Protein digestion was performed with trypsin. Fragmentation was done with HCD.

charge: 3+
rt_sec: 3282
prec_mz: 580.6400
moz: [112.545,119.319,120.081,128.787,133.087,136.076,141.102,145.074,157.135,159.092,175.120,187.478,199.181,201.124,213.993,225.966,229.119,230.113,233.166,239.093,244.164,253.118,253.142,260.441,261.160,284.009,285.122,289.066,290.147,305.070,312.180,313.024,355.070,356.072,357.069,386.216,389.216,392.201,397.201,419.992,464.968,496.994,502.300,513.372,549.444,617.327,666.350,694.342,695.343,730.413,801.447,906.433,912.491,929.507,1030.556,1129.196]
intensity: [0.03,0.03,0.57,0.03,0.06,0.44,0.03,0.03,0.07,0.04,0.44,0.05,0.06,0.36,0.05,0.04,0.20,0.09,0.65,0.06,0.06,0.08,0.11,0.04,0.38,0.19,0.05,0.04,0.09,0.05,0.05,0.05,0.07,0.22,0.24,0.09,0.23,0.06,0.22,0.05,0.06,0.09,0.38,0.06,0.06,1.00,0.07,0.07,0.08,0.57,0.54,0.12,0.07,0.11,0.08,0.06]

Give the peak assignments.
[(175.12, "y1"), (290.15, "y2"), (389.22, "y3"), (502.30, "y4"), (617.33, "y5"), (730.41, "y6"), (801.45, "y7"), (929.51, "y8"), (1030.56, "y9"), (261.16, "b2"), (233.17, "a2"), (201.12, "int LD-CO"), (229.12, "int LD"), (230.11, "int TQ"), (120.08, "imm F")]

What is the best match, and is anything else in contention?
FLFGSSATQALDLVDR
How sure: firm, 99%
Runners-up: -

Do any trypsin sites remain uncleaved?
Count: 0.

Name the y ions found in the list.
y1, y2, y3, y4, y5, y6, y7, y8 and y9.

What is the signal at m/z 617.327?
m/z 617.327: y5, the last 5 residues (DLVDR), charge 1+.

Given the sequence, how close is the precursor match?
Calculation gives m/z 580.6369, hence an error of +5.3 ppm.